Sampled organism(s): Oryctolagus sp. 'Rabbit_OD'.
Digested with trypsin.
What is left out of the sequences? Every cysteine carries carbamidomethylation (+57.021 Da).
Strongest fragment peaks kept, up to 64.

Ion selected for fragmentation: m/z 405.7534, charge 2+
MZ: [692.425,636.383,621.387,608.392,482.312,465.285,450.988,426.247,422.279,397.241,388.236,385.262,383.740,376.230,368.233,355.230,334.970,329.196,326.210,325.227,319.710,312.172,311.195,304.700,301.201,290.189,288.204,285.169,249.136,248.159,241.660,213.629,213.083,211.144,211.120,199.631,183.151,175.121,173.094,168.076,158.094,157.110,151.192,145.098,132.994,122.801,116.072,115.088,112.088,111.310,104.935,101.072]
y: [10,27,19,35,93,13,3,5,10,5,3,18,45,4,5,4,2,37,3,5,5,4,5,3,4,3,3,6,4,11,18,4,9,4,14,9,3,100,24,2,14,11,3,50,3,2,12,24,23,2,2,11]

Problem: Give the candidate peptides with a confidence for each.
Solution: TARPPLR
P(correct): 99%

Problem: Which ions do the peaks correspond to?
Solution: immonium R-NH3 (112.088); a2 (145.098); y1-H2O (157.110); y1-NH3 (158.094); b2 (173.094); y1 (175.121); internal-PL-CO (183.151); internal-PL (211.144); b4++ (213.629); y4++ (241.660); y2 (288.204); a3 (301.201); y5-NH3++ (311.195); b3-NH3 (312.172); y5++ (319.710); b3 (329.196); y6++ (355.230); y3-NH3 (368.233); y3 (385.262); prec-NH3++ (397.241); b4 (426.247); y4-NH3 (465.285); y4 (482.312); a6 (608.392); y5-NH3 (621.387); b6 (636.383); y6-NH3 (692.425)

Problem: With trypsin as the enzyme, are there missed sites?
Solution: No site was missed.

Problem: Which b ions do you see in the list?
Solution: b2, b3, b4 and b6.

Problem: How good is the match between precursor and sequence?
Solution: Taking 405.7509 as the calculated m/z, the error equals +6.3 ppm.

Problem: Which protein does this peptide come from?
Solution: Ig gamma chain C region (P01870, Oryctolagus cuniculus), residues 162 to 168 (not unique: other genes encoding it, 1).